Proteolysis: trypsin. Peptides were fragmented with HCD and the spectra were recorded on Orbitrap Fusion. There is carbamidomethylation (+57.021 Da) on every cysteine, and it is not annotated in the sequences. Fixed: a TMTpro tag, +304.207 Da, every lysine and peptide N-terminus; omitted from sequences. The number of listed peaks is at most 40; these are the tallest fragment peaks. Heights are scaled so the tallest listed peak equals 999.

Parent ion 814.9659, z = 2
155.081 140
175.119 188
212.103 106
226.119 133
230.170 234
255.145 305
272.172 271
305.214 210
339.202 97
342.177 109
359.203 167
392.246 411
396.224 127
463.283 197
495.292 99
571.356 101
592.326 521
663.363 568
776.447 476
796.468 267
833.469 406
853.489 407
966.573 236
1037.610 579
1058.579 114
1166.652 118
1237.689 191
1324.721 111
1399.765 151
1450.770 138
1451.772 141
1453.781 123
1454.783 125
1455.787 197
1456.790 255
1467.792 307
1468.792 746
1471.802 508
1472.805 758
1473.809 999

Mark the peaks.
y1 +R = 175.119 | y2 +P = 272.172 | y3 +S = 359.203 | y5 +LV = 571.356 | y8 +PGA = 796.468 | y9 +G = 853.489 | y10 +L = 966.573 | y11 +A = 1037.610 | y12 +E = 1166.652 | y13 +A = 1237.689 | b1 +S = 392.246 | b2 +A = 463.283 | b3 +E = 592.326 | b4 +A = 663.363 | b5 +L = 776.447 | b6 +G = 833.469 | b9 +PGA = 1058.579 | y2-17 = 255.145 | y3-17 = 342.177 | internal GP = 155.081 | internal GPG = 212.103 | internal PGA = 226.119 | internal ALGP = 339.202 | intact tag = 305.214

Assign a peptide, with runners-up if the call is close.
1. SAEALGPGALVSPR	confident, 99%